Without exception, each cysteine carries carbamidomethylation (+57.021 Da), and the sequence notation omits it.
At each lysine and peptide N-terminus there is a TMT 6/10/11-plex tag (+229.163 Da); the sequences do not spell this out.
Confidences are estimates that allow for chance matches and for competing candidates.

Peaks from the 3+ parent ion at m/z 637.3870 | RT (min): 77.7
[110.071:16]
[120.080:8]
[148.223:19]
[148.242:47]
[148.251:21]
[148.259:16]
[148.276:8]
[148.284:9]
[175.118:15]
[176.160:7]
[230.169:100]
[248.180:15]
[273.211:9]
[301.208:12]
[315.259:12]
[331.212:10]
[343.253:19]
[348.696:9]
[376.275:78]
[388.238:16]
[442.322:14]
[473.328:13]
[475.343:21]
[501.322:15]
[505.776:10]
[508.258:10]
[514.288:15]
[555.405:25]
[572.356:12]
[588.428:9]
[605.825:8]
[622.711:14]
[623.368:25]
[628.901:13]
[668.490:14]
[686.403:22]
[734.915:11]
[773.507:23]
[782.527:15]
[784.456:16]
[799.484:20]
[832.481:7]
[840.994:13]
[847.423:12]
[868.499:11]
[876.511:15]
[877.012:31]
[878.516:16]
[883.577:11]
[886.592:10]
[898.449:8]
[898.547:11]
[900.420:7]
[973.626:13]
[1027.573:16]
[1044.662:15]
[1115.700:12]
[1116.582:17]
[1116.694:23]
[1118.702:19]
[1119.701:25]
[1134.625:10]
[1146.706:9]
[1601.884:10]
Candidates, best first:
#1 LVLINTPPGDREK - 99%
Monoisotopic mass: 1909.1402 Da
Precursor mass error: -0.6 ppm
Intensity explained: 36%
Bonds covered: 8 of 12
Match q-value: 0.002
Protein: Hydroxypyruvate isomerase (putative) (HYI, A0ABI8AF89)
Residues: 59-71
Organism: Felis catus
Peak labels: cleaved tag (230.169); a1 (315.259); y3 2+ (331.212); b1 (343.253); y1 (376.275); b2 (442.322); y7-NH3 2+ (505.776); y7 2+ (514.288); b3 (555.405); b4 (668.490); y11 2+ (734.915); b5 (782.527); y12 2+ (784.456); b6 (883.577); y7 (1027.573); b9-H2O (1116.694)

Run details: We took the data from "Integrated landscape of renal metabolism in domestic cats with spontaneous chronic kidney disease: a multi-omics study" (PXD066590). Species: Felis catus. Conditions of this sample: material: kidney cortex. The peptides result from digestion with trypsin. MS/MS acquired on Orbitrap Fusion Lumos.